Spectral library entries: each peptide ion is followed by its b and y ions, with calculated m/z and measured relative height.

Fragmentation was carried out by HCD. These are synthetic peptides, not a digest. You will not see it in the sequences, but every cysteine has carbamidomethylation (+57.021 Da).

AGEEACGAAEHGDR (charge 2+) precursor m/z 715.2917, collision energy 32
129.066; 17 "b2"
175.119; 26 "y1"
258.108; 38 "b3"
290.146; 5 "y2"
347.167; 37 "y3"
387.151; 32 "b4"
406.686; 3 "y8(2+)"
458.188; 17 "b5"
484.226; 51 "y4"
486.701; 23 "y9(2+)"
522.220; 27 "y10(2+)"
542.212; 2 "b11(2+)"
586.741; 20 "y11(2+)"
613.269; 27 "y5"
618.219; 6 "b6"
651.262; 12 "y12(2+)"
675.240; 4 "b7"
679.773; 17 "y13(2+)"
684.306; 51 "y6"
746.277; 7 "b8"
755.343; 22 "y7"
812.365; 100 "y8"
817.315; 4 "b9"
946.357; 3 "b10"
972.395; 99 "y9"
1043.432; 61 "y10"
1083.416; 7 "b11"
1140.438; 1 "b12"
1172.475; 15 "y11"
1255.464; 5 "b13"
1301.517; 2 "y12"

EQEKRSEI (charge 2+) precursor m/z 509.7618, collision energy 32
132.102; 10 "y1"
258.108; 13 "b2"
316.690; 7 "y5(2+)"
379.693; 14 "b6(2+)"
444.215; 100 "b7(2+)"
445.241; 13 "y7(2+)"
504.278; 28 "y4"
632.373; 47 "y5"
761.415; 93 "y6"
887.422; 18 "b7"
889.474; 6 "y7"

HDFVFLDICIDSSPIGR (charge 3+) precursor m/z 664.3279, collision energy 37
175.119; 17 "y1"
221.642; 3 "y4(2+)"
232.140; 8 "y2"
253.093; 30 "b2"
380.195; 2 "b6(2+)"
400.162; 30 "b3"
442.277; 34 "y4"
499.230; 48 "b4"
529.309; 19 "y5"
616.341; 85 "y6"
646.298; 45 "b5"
731.368; 100 "y7"
759.382; 20 "b6"
844.452; 46 "y8"
874.409; 73 "b7"
987.493; 17 "b8"
1004.483; 42 "y9"
1147.524; 6 "b9"
1232.594; 2 "y11"

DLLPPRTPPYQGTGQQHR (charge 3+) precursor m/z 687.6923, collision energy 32
175.119; 9 "y1"
229.118; 39 "b2"
312.178; 2 "y2"
342.202; 4 "b3"
363.686; 1 "y6(2+)"
392.196; 2 "y7(2+)"
440.236; 2 "y3"
445.758; 1 "b8(2+)"
568.295; 8 "y4"
586.284; 1 "y10(2+)"
625.316; 8 "y5"
634.810; 4 "y11(2+)"
726.364; 4 "y6"
763.385; 2 "y13(2+)"
783.386; 19 "y7"
793.457; 2 "b7"
811.911; 19 "y14(2+)"
860.437; 100 "y15(2+)"
911.444; 7 "y8"
916.979; 10 "y16(2+)"
1074.508; 2 "y9"
1150.625; 2 "b10"
1171.560; 1 "y10"
1268.613; 2 "y11"
1369.661; 1 "y12"

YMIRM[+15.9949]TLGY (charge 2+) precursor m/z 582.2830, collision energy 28
182.081; 74 "y1"
239.103; 100 "y2"
295.111; 29 "b2"
352.187; 6 "y3"
356.169; 2 "b5(2+)"
406.693; 24 "b6(2+)"
408.195; 2 "b3"
463.235; 4 "b7(2+)"
491.746; 5 "b8(2+)"
500.751; 2 "y8(2+)"
564.296; 7 "b4"
711.332; 5 "b5"
756.371; 20 "y6"
812.379; 43 "b6"
869.455; 47 "y7"
925.463; 68 "b7"
982.485; 42 "b8"
1000.495; 14 "y8"